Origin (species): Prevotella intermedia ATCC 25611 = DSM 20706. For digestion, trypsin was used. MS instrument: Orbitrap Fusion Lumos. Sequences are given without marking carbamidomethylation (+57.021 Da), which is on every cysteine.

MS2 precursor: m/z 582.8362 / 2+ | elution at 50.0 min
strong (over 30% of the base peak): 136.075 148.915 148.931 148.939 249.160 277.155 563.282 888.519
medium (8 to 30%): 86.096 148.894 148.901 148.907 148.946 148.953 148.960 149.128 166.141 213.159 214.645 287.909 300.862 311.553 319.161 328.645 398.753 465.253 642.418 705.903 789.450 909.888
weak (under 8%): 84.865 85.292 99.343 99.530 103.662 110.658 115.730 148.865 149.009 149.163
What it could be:
1. YIVLIPFGDK: 90%
PTMs: none | Monoisotopic mass: 1163.6590 Da | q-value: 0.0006 | Precursor neutral mass: 1163.658 Da
Peak labels:
86.096  Imm-L/I
136.075  Imm-Y
213.159  IV internal
249.160  a2
277.155  b2
319.161  y3
563.282  y5
789.450  y7
888.519  y8